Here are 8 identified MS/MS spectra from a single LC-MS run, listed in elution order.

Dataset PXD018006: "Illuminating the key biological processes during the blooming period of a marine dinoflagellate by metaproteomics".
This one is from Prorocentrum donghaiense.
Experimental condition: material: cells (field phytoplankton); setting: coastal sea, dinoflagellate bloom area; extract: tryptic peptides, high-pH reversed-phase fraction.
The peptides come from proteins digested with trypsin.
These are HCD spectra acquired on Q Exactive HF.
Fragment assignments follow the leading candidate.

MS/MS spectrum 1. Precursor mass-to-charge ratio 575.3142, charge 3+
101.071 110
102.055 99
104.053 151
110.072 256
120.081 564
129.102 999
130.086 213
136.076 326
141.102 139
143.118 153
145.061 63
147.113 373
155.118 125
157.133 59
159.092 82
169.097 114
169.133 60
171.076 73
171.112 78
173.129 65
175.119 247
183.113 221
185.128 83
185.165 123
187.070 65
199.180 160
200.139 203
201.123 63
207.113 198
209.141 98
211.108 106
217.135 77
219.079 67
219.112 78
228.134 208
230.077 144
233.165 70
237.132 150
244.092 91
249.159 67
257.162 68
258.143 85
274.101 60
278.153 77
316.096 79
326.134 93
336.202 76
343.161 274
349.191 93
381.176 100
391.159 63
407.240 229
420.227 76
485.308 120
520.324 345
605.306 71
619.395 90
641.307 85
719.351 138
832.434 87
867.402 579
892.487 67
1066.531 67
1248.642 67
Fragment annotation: 102.055 [immonium E] | 104.053 [immonium M] | 110.072 [immonium H] | 129.102 [y1-18] | 130.086 [y1-17] | 147.113 [y1] | 209.141 [a2] | 237.132 [b2] | 274.101 [internal SGE] | 278.153 [y2] | 336.202 [b3] | 349.191 [y3] | 407.240 [b4] | 420.227 [y4] | 520.324 [b5] | 605.306 [y6] | 619.395 [b6] | 719.351 [y7] | 832.434 [y8] | 892.487 [b9]
Peptide call: HVVAIVSGELNNAAAMK
Confidence: 90%
Lower-ranked matches: none

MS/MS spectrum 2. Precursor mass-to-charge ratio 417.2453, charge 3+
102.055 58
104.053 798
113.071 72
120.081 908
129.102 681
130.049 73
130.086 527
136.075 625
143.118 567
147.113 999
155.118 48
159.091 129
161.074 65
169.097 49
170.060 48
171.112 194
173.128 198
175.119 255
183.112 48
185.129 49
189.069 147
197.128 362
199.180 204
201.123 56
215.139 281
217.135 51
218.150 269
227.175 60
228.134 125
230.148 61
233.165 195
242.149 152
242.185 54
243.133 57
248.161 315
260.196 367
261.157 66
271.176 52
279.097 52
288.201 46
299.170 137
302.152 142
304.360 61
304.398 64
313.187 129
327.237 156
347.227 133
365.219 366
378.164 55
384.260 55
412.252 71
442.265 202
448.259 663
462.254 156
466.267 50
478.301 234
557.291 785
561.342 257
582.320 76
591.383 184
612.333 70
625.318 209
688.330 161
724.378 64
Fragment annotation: 129.102 [y1-18] | 130.086 [y1-17] | 136.075 [immonium Y] | 143.118 [a2] | 147.113 [y1] | 171.112 [b2] | 228.134 [b3] | 230.148 [y2-18] | 242.149 [internal GAL] | 248.161 [y2] | 271.176 [a4] | 299.170 [b4] | 347.227 [y3] | 378.164 [internal VYD] | 384.260 [a5] | 412.252 [b5] | 462.254 [y4] | 625.318 [y5] | 724.378 [y6]
Peptide call: AVGALLVYDVTK via the M+1 peak
Confidence: 99%
Lower-ranked matches: none

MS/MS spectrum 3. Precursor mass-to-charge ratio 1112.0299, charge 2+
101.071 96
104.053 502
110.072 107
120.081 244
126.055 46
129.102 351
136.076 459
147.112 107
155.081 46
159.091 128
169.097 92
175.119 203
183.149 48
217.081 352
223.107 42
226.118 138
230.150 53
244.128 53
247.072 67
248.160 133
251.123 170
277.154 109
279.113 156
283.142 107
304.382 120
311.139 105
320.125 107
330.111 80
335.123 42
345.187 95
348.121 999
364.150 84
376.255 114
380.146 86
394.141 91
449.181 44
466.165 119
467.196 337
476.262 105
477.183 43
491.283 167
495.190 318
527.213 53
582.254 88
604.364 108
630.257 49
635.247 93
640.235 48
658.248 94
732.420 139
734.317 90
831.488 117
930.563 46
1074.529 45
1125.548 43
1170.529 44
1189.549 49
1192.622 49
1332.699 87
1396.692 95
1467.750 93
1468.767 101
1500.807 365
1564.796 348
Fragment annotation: 101.071 [immonium Q] | 104.053 [immonium M] | 120.081 [immonium F] | 129.102 [y1-18] | 136.076 [immonium Y] | 147.112 [y1] | 169.097 [internal PA] | 217.081 [b2] | 226.118 [internal PAG] | 230.150 [y2-18] | 244.128 [internal DK] | 247.072 [internal DM] | 248.160 [y2] | 279.113 [internal MF] | 283.142 [internal FY-28] | 311.139 [internal FY] | 320.125 [a3] | 330.111 [b3-18] | 348.121 [b3] | 376.255 [y3] | 394.141 [internal DMF] | 467.196 [a4] | 477.183 [b4-18] | 491.283 [y4] | 495.190 [b4] | 604.364 [y5] | 630.257 [a5] | 635.247 [internal PAGFM[Oxidation]D] | 640.235 [b5-18] | 658.248 [b5] | 732.420 [y6] | 831.488 [y7] | 930.563 [y8] | 1192.622 [y10] | 1396.692 [y12] | 1467.750 [y13] | 1500.807 [y14-64] | 1564.796 [y14]
Peptide call: TDMFYPAGFM[Oxidation]DVVQIDKTK via the M+1 peak
Confidence: 99%
Lower-ranked matches: none

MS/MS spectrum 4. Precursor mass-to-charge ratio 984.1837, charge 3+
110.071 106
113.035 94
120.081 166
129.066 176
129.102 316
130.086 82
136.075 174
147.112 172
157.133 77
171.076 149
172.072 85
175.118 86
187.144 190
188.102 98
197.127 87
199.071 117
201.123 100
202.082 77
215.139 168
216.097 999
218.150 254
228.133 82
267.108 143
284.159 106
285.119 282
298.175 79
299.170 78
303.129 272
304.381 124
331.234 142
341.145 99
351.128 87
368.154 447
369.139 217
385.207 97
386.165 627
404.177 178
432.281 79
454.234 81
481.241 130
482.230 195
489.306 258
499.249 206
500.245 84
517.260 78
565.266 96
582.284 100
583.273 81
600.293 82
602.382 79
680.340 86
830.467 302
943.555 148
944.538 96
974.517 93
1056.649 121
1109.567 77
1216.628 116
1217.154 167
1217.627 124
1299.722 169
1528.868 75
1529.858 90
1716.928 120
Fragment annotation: 129.102 [y1-18] | 130.086 [y1-17] | 147.112 [y1] | 187.144 [internal TI-28] | 188.102 [a2] | 197.127 [internal TI-18] | 199.071 [b2-17] | 201.123 [y2-17] | 202.082 [internal NS] | 215.139 [internal TI] | 216.097 [b2] | 218.150 [y2] | 228.133 [internal IN] | 285.119 [b3-18] | 303.129 [b3] | 331.234 [y3] | 386.165 [b4-18] | 404.177 [b4] | 432.281 [y4] | 489.306 [y5] | 499.249 [b5-18] | 517.260 [b5] | 600.293 [b6-18] | 602.382 [y6] | 830.467 [y8] | 943.555 [y9] | 1056.649 [y10] | 1109.567 [y21^2] | 1216.628 [y23^2] | 1299.722 [y12] | 1528.868 [y14] | 1529.858 [y14 isotope] | 1716.928 [y16]
Peptide call: TNSTITIEDSGIGMTKNELINNLGTIAK via the M+2 peak
Confidence: 99%
Lower-ranked matches: none

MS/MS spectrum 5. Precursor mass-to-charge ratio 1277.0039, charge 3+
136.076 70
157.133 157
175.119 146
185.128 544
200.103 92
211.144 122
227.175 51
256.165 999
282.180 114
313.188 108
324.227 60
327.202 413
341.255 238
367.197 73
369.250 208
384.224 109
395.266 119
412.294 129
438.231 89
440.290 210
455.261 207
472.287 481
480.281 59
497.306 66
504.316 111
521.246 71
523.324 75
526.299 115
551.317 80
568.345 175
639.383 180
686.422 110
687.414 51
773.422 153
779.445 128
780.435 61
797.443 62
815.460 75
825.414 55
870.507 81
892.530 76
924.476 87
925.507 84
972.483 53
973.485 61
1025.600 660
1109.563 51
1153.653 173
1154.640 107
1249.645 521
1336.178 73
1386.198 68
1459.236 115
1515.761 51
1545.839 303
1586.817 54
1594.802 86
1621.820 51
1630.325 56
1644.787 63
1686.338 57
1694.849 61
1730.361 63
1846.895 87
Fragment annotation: 157.133 [a2] | 175.119 [y1] | 185.128 [b2] | 200.103 [internal AQ] | 211.144 [internal PI] | 256.165 [b3] | 313.188 [internal LAQ] | 327.202 [internal AALA] | 341.255 [a4] | 369.250 [b4] | 384.224 [internal ALAQ] | 412.294 [a5] | 440.290 [b5] | 455.261 [y4-17] | 472.287 [y4] | 551.317 [b6-17] | 568.345 [b6] | 639.383 [b7] | 686.422 [y6] | 773.422 [y14^2] | 779.445 [b9-18] | 780.435 [b9-17] | 797.443 [b9] | 815.460 [y7] | 892.530 [b10-18] | 973.485 [y18^2] | 1025.600 [y9] | 1153.653 [y10] | 1336.178 [y25^2] | 1459.236 [y27^2] | 1515.761 [y28^2] | 1545.839 [y14] | 1594.802 [y30^2] | 1621.820 [b32^2] | 1630.325 [y31^2]
Peptide call: LAALAQAGTIFVTTHDSIAVGEDGPTHQPIETIPSLR via the M+2 peak
Confidence: 99%
Lower-ranked matches: none

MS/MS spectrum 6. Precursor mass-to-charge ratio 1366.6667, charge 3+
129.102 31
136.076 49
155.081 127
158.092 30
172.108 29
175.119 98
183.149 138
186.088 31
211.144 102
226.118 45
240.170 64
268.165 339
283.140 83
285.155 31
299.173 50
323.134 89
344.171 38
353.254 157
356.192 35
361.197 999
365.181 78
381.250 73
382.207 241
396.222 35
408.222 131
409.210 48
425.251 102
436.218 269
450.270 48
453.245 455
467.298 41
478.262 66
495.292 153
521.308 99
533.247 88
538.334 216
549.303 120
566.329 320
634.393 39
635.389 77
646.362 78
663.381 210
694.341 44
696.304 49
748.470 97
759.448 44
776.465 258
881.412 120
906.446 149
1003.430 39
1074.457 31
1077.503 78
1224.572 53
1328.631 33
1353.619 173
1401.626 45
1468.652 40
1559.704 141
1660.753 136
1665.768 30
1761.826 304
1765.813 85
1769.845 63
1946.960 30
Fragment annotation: 136.076 [immonium Y] | 155.081 [internal PG] | 158.092 [y1-17] | 175.119 [y1] | 183.149 [a2] | 186.088 [internal NA] | 211.144 [b2] | 226.118 [internal PQ] | 240.170 [a3] | 268.165 [b3] | 283.140 [internal NAP] | 285.155 [internal GLN] | 299.173 [internal LNA] | 344.171 [y2-17] | 353.254 [a4] | 356.192 [internal GLNA] | 361.197 [y2] | 381.250 [b4] | 382.207 [internal PGLN] | 396.222 [internal LNAP] | 409.210 [internal PPVD] | 453.245 [internal PGLNA] | 467.298 [a5] | 478.262 [b5-17] | 495.292 [b5] | 533.247 [y4] | 538.334 [a6] | 549.303 [b6-17] | 566.329 [b6] | 635.389 [a7] | 646.362 [b7-17] | 663.381 [b7] | 696.304 [y5] | 748.470 [a8] | 759.448 [b8-17] | 776.465 [b8] | 881.412 [y15^2] | 906.446 [y7] | 1077.503 [y9] | 1224.572 [y10] | 1353.619 [y11] | 1468.652 [y12] | 1660.753 [y30^2] | 1761.826 [y15] | 1765.813 [y32^2]
Peptide call: IPGLNAPIPQGAEYGYHAGGWGKPPVDEFGNPLYGDWR via the M+2 peak
Confidence: 90%
Lower-ranked matches: none

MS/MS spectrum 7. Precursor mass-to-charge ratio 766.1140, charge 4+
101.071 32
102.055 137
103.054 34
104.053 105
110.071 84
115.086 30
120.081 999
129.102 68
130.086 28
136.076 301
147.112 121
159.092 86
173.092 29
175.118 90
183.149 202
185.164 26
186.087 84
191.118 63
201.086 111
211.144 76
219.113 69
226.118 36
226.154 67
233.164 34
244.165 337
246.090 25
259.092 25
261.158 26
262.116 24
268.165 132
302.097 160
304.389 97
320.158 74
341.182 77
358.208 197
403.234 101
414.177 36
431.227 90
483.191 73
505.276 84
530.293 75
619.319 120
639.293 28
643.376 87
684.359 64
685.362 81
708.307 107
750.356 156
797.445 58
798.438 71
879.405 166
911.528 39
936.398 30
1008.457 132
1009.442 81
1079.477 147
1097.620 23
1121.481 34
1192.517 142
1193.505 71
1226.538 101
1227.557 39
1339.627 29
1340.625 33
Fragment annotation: 101.071 [immonium Q] | 102.055 [immonium E] | 104.053 [immonium M] | 110.071 [immonium H] | 120.081 [immonium F] | 129.102 [y1-18] | 130.086 [y1-17] | 136.076 [immonium Y] | 147.112 [y1] | 173.092 [internal AE-28] | 183.149 [internal PI-28] | 186.087 [internal GQ] | 191.118 [internal FA-28] | 201.086 [internal AE] | 211.144 [internal PI] | 219.113 [internal FA] | 226.118 [internal PGA] | 226.154 [y2-18] | 233.164 [internal LF-28] | 244.165 [y2] | 246.090 [internal MN] | 259.092 [internal EE] | 261.158 [internal LF] | 262.116 [internal NF] | 268.165 [internal PIG] | 320.158 [internal GYV] | 341.182 [y3-17] | 358.208 [y3] | 414.177 [internal PMGQ] | 431.227 [internal PIGY] | 483.191 [b5] | 505.276 [y4] | 530.293 [internal PIGYV] | 619.319 [y5] | 643.376 [internal PIGYVL] | 708.307 [b8] | 750.356 [y6] | 879.405 [y7] | 936.398 [b10] | 1008.457 [y8] | 1079.477 [y9] | 1121.481 [b12] | 1192.517 [b13] | 1226.538 [y10] | 1339.627 [y11] | 1340.625 [y11 isotope]
Peptide call: SNSGHPGAPMGQAPIGYVLFAEEMNFNPK via the M+1 peak
Confidence: 99%
Lower-ranked matches: none

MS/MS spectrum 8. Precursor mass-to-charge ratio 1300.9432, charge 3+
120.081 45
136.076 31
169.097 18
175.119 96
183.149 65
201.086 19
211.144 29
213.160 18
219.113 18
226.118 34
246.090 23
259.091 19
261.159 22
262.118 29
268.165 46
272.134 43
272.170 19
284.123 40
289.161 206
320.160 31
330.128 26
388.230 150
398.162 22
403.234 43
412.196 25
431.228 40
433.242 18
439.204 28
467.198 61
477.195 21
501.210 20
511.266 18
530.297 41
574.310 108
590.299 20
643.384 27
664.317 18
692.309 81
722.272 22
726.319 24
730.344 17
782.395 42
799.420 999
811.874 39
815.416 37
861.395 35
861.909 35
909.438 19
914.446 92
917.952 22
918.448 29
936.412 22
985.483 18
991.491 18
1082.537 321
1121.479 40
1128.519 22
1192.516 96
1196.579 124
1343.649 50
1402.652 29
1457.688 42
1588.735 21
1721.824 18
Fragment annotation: 120.081 [immonium F] | 136.076 [immonium Y] | 169.097 [internal AP] | 175.119 [y1] | 183.149 [internal PI-28] | 201.086 [internal AE] | 211.144 [internal PI] | 213.160 [internal VL] | 219.113 [internal FA] | 226.118 [internal PQ] | 246.090 [internal MN] | 259.091 [internal EE] | 261.159 [internal LF] | 262.118 [internal NF] | 268.165 [internal PIG] | 272.134 [y2-17] | 284.123 [internal PAD] | 289.161 [y2] | 320.160 [internal GYV] | 330.128 [internal AEE] | 388.230 [y3] | 412.196 [internal PQW] | 431.228 [internal PIGY] | 433.242 [internal IGYV] | 439.204 [a5] | 467.198 [b5] | 477.195 [internal FAEE] | 501.210 [internal PM[Oxidation]GQA] | 511.266 [internal PQWV] | 530.297 [internal PIGYV] | 574.310 [y4] | 643.384 [internal PIGYVL] | 664.317 [a8] | 692.309 [b8] | 730.344 [b16^2] | 782.395 [y6-17] | 799.420 [y6] | 811.874 [b17^2] | 909.438 [b19-17^2] | 914.446 [y7] | 917.952 [b19^2] | 918.448 [b19^2 isotope] | 985.483 [y8] | 991.491 [b20^2] | 1082.537 [y9] | 1121.479 [b12] | 1128.519 [b13-64] | 1192.516 [b13] | 1196.579 [y10] | 1343.649 [y11] | 1402.652 [b15] | 1457.688 [y12] | 1588.735 [y13]
Peptide call: ANSGHPGAPM[Oxidation]GQAPIGYVLFAEEMNFNPADPQWVNR via the M+2 peak
Confidence: 85%
Lower-ranked matches: ANSGHPGAP[Oxidation]MGQAPIGYVLFAEEMNFNPADPQWVNR via the M+2 peak (10%)